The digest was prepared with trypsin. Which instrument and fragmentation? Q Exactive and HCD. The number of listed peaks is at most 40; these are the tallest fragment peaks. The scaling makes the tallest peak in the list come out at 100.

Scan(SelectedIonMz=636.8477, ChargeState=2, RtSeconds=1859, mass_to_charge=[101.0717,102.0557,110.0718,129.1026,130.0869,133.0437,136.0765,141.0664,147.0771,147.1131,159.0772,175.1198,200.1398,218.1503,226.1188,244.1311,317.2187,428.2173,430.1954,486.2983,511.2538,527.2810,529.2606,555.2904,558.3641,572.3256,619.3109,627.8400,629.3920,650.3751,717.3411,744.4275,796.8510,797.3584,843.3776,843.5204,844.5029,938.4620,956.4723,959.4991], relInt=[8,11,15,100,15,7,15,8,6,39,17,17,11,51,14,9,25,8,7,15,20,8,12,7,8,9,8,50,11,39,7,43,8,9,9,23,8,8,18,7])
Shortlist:
- EGDKVDAGAIVAK, 99%
PTMs: none
Chemical formula: C54H93N15O20
Calculated monoisotopic mass: 1271.6721 Da
Precursor error: +6.8 ppm
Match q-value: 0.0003
Neutral mass: 1271.681 Da
Order not fixed by the main ion series: G2-D3, G8-A9
Labelled peaks: a1 at 102.0557, y1-H2O at 129.1026, y1-NH3 at 130.0869, y1 at 147.1131, a2 at 159.0772, y2-H2O at 200.1398, y2 at 218.1503, internal DK at 244.1311, y3 at 317.2187, b4 at 430.1954, y10 2+ at 486.2983, b5-H2O at 511.2538, b5 at 529.2606, y6 at 558.3641, y12 2+ at 572.3256, parent-H2O 2+ at 627.8400, y7 at 629.3920, y8 at 744.4275, b9 at 843.3776, b10-H2O at 938.4620, b10 at 956.4723